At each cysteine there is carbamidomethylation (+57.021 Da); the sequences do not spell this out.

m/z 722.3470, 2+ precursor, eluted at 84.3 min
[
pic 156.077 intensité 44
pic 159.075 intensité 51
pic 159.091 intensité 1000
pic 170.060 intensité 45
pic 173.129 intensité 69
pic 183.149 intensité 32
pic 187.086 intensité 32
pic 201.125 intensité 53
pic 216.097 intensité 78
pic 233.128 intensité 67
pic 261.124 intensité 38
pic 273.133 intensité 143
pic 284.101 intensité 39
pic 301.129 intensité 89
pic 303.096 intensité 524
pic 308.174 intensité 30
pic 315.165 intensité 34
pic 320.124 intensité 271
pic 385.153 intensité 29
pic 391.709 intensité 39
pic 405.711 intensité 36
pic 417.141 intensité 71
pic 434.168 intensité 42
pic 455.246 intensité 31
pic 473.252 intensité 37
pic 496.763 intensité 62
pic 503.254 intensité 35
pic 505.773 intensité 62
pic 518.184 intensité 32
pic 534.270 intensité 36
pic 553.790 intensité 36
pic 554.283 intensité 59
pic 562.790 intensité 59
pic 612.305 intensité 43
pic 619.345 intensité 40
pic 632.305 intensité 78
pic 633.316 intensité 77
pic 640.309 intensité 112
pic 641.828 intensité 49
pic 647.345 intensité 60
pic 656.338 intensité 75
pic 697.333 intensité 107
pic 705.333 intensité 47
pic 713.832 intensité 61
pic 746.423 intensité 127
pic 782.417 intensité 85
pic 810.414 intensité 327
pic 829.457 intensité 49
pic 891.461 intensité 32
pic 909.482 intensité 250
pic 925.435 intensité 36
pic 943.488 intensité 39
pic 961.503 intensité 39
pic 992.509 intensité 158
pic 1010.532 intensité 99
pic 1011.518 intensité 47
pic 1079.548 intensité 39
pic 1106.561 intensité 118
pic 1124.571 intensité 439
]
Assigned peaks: {"159.091": "imm W", "1124.571": "b(10)", "810.414": "b(7)", "320.124": "y(2)", "909.482": "b(8)", "992.509": "b(9)-18", "273.133": "int NW-28", "1106.561": "b(10)-18", "640.309": "b(5)", "697.333": "b(6)", "1010.532": "b(9)", "301.129": "int NW", "782.417": "a(7)", "632.305": "y(11)-17^2", "216.097": "int TN", "417.141": "y(3)-17", "173.129": "int VT-28", "233.128": "a(2)", "496.763": "b(9)-18^2", "505.773": "b(9)^2", "713.832": "prec-17^2", "562.790": "b(10)^2", "554.283": "b(10)-17^2", "201.125": "int VT", "434.168": "y(3)", "261.124": "b(2)", "534.270": "int PIEHG", "405.711": "b(7)^2", "553.790": "b(10)-18^2", "503.254": "b(4)", "315.165": "int VTN", "518.184": "y(4)-17", "455.246": "b(8)^2", "308.174": "int HGI"}
Top candidate: YPIEHGIVTNWD
Confidence: very strong
Alternatives: none close
Modifications: none | Formula: C67H94N16O20 | Theoretical neutral mass: 1442.6830 Da | Explained intensity: 72% | Backbone bonds with an ion: 8 of 11 | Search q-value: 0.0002 | Order not fixed by the main ion series: Y1-P2, I3-E4, W11-D12

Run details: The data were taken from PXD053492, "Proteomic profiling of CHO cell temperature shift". Source species: Cricetulus griseus. Cells were lysed in RIPA buffer with sonication, then digested with trypsin by semi-automated SP3. Peptides were separated by nano C18 reversed-phase LC with a 150 min gradient and analysed by Orbitrap DDA (top 20 HCD) in positive mode. Experimental condition: strain: CHO-K1 (monoclonal antibody producing); material: cells; medium: SFM-II; treatment: 37 °C (no shift). Protein digestion was performed with trypsin. Instrument: Orbitrap Eclipse, HCD.